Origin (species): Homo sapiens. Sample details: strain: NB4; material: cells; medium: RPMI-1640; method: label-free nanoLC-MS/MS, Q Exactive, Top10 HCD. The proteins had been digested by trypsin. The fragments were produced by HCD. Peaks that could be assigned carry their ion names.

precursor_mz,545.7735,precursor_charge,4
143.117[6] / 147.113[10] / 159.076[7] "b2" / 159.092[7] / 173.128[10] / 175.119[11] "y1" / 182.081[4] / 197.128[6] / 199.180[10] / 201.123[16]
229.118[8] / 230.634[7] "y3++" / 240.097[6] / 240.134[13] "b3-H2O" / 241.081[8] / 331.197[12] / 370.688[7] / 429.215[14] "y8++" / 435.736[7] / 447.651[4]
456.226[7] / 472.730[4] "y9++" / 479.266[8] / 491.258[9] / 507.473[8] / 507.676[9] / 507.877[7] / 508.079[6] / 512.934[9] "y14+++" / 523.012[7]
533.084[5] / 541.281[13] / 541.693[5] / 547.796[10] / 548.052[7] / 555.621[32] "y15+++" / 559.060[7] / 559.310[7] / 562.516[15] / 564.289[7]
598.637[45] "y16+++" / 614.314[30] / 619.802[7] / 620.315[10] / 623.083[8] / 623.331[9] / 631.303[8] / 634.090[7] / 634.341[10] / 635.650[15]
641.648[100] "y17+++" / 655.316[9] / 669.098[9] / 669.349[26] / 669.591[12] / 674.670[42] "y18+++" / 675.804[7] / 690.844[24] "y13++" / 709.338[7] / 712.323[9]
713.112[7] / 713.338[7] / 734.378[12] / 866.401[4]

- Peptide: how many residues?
  20 amino acid residues.

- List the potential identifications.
  GTVEEQRPPELSPGAGDRER (prob. 99%)

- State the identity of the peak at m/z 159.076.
  The peak at m/z 159.076 is b2: the first 2 residues (GT), charge 1+.

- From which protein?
  Leucine-rich repeat and calponin homology domain-containing protein 4 (LRCH4, O75427), residues 369 to 388.

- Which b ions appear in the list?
  b2.